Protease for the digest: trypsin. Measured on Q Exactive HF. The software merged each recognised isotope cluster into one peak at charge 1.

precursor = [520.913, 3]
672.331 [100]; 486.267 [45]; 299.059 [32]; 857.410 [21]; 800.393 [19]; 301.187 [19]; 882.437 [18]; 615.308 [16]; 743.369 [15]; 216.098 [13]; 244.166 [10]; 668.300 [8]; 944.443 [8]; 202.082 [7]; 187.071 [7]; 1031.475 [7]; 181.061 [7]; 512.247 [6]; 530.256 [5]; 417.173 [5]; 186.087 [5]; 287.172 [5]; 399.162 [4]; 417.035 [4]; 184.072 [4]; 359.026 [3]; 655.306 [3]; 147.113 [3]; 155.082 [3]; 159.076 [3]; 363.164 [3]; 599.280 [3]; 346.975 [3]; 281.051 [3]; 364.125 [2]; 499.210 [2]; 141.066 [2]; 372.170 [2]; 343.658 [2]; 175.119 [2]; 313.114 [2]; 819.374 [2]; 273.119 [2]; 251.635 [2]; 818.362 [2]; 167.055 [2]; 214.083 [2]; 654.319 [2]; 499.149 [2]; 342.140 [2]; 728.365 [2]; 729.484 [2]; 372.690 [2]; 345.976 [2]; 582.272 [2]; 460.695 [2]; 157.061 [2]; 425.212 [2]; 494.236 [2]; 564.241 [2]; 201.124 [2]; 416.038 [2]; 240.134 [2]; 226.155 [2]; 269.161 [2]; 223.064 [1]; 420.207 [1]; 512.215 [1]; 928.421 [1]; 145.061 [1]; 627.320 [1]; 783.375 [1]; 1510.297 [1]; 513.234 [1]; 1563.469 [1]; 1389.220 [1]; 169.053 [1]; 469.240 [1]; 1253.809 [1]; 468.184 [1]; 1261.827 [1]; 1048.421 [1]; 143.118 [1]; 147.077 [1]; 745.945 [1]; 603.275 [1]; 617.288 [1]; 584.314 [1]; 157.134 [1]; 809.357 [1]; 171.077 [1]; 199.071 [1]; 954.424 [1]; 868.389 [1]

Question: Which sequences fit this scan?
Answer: SQGSGLSSGGAGEGQGPK [99%]

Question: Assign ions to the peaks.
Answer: 672.331: y7 | 486.267: y5 | 857.410: y10 | 800.393: y9 | 301.187: y3 | 615.308: y6 | 743.369: y8 | 216.098: b2 | 244.166: y2 | 944.443: y11 | 202.082: int. GSG | 187.071: int. GE | 1031.475: y12 | 512.247: b6-18 | 530.256: b6 | 417.173: b5 | 186.087: int. QG | 399.162: b5-18 | 184.072: int. GSG-18 | 655.306: y7-17 | 147.113: y1 | 155.082: int. GP | 159.076: int. GE-28 | 599.280: b7-18 | 273.119: b3 | 818.362: b10 | 654.319: y7-18 | 342.140: b4-18 | 201.124: int. LS | 226.155: y2-18 | 420.207: y10-18^2+ | 145.061: int. GS | 513.234: b6-17 | 469.240: y5-17 | 617.288: b7 | 199.071: b2-17

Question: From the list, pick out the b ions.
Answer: b2, b3, b5, b6, b7 and b10.

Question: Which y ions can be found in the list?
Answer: y1, y2, y3, y5, y6, y7, y8, y9, y10, y11 and y12.

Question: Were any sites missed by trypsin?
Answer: No missed cleavages.